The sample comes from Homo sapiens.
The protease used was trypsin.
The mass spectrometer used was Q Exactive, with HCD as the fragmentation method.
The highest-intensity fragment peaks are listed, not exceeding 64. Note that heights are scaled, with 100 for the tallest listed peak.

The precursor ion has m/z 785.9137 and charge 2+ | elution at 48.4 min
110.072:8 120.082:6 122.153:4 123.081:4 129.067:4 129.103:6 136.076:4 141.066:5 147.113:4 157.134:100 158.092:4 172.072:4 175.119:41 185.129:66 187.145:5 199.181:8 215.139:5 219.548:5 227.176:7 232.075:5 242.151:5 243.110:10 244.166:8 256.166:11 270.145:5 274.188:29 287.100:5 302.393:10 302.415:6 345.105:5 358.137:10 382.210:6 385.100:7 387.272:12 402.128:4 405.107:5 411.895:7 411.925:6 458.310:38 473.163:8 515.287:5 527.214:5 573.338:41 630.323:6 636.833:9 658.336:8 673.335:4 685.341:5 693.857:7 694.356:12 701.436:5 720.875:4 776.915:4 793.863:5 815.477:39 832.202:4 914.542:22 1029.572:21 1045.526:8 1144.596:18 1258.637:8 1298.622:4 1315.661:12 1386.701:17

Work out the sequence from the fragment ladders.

Precursor at m/z 785.9137 and 2+, hence neutral mass 1569.813 Da.

y series, C-terminal residue first, counted from water plus a proton (19.018):
y1 175.119: +156.101 = R
y2 274.188: +99.069 = V
y3 387.272: +113.084 = L/I
y4 458.310: +71.038 = A
y5 573.338: +115.028 = D
y(n) 815.477: +242.139 = a gap that could be E + L/I, or K + N
y(n) 914.542: +99.065 = V
y(n) 1029.572: +115.030 = D
y(n) 1144.596: +115.024 = D
y(n) 1258.637: +114.041 = N
y(n) 1315.661: +57.024 = G
y(n) 1386.701: +71.040 = A
From the last y ion up to MH+: 184.12 = a gap that could be A + L/I

b series, reading in from the N-terminus, initial value a proton (1.007):
b2 185.129: +184.122 = a gap that could be A + L/I
b3 256.166: +71.037 = A

What the steps support is [gap 184.122]AGNDDV[gap 242.139]DALVR; they leave the rest open. Any L could be I.

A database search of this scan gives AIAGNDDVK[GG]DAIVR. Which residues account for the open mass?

184.122: AI, 184.121 by calculation
242.139: K[GG], 242.138 by calculation
The peptide's calculated mass is 1569.811 Da.

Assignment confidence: almost certain, 99%
Explained peaks: internal-AG at 129.07; a2 at 157.13; y1-NH3 at 158.09; internal-GN at 172.07; y1 at 175.12; b2 at 185.13; internal-IAG at 242.15; internal-AGN at 243.11; b3 at 256.17; y2 at 274.19; internal-GND at 287.10; internal-NDD at 345.11; internal-AGND at 358.14; y3 at 387.27; internal-GNDD at 402.13; y4 at 458.31; y8^2 at 515.29; y5 at 573.34; y11^2 at 658.34; y12-NH3^2 at 685.34; y12^2 at 693.86; y12^2 iso1 at 694.36; precursor-H2O^2 at 776.92; y6 at 815.48; y7 at 914.54; y8 at 1029.57; y9 at 1144.60; y10 at 1258.64; y11-NH3 at 1298.62; y11 at 1315.66; y12 at 1386.70